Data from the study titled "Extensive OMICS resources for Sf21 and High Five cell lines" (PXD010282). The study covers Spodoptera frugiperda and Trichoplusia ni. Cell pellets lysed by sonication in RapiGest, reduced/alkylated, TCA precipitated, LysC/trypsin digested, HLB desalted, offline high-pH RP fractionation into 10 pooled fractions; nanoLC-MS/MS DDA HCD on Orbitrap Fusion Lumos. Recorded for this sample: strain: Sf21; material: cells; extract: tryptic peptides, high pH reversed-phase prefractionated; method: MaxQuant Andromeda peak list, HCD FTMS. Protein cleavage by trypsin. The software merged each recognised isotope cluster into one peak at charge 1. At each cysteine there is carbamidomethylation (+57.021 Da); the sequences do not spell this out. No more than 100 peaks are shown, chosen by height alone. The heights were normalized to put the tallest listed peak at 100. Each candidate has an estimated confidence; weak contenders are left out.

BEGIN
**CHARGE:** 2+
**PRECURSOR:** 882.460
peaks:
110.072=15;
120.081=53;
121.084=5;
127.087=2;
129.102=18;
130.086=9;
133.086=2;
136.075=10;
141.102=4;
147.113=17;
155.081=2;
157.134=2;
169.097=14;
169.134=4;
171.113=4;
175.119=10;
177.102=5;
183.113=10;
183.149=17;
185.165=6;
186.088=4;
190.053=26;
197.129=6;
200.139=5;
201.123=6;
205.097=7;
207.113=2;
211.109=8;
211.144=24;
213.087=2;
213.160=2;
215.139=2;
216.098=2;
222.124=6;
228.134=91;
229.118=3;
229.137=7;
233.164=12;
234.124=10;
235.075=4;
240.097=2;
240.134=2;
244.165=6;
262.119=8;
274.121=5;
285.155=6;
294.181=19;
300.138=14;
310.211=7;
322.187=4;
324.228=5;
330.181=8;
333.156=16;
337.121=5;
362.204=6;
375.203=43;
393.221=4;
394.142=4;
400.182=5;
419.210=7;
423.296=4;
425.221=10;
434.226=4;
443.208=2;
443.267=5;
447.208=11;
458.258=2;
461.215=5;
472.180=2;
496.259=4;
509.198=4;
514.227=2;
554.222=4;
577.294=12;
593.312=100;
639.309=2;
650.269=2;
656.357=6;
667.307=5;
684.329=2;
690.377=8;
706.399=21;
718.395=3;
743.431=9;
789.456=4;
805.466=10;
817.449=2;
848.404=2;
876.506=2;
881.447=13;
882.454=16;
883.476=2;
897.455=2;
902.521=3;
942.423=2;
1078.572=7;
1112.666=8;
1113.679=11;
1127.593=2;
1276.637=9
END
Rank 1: INFIGNDNAVIPAMFK
Probability correct: 99%
Mods: none; Chemical formula: C81H126N20O22S; Calculated mass: 1762.9076 Da; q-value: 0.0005; Observed mass: 1762.905 Da; Residues the ladder does not order: I1-N2, G5-N8
Ion assignments:
- 120.081: immonium F
- 121.084: immonium F isotope
- 129.102: y1-H2O
- 130.086: y1-NH3
- 141.102: internal-PA-CO
- 147.113: y1
- 169.097: internal-PA
- 171.113: internal-IG
- 183.149: internal-IP-CO
- 185.165: internal-VI-CO
- 186.088: internal-NA
- 200.139: a2
- 211.109: b2-NH3
- 211.144: internal-IP
- 213.160: internal-VI
- 228.134: b2
- 229.137: b2 isotope
- 234.124: internal-NF-CO
- 262.119: internal-NF
- 285.155: internal-IGN
- 294.181: y2
- 300.138: internal-PAM
- 310.211: internal-VIP
- 375.203: b3
- 400.182: internal-IGND
- 425.221: y3
- 447.208: internal-PAMF
- 496.259: y4
- 593.312: y5
- 706.399: y6
- 805.466: y7
- 876.506: y8
- 942.423: b9-NH3
- 1276.637: y12